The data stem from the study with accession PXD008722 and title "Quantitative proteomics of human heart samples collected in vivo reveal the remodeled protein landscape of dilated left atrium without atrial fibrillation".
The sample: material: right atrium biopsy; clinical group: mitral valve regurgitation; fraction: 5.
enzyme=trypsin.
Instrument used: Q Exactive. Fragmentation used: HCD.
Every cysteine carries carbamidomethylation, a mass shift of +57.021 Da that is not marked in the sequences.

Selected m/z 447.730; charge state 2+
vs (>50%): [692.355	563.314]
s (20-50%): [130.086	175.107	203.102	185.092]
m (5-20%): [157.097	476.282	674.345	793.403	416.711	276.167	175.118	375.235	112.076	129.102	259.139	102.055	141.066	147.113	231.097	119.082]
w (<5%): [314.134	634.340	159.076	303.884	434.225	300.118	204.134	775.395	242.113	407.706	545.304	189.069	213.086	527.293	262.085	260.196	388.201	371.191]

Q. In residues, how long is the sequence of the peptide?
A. Its length is 8 residues.

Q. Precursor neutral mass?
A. 893.445 Da, which is the difference m/z − 1.00728 multiplied by 2.

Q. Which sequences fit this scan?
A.
#1 TTESTVTR (99%)

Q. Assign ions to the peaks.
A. 102.055 -> Imm-E | 175.107 -> a2 | 175.118 -> y1 | 185.092 -> b2-H2O | 203.102 -> b2 | 213.086 -> int(TE-H2O) | 231.097 -> int(TE) | 259.139 -> y2-NH3 | 276.167 -> y2 | 314.134 -> b3-H2O | 375.235 -> y3 | 388.201 -> y7-H2O^2+ | 476.282 -> y4 | 545.304 -> y5-H2O | 563.314 -> y5 | 674.345 -> y6-H2O | 692.355 -> y6 | 775.395 -> y7-H2O | 793.403 -> y7

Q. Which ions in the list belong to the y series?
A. y1, y2, y3, y4, y5, y6 and y7.

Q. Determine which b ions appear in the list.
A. b2.

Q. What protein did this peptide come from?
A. Titin (TTN, Q8WZ42), residues 33758 to 33765.

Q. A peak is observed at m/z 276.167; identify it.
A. Assignment for m/z 276.167: y2, i.e. the last 2 residues (TR), charge 1+.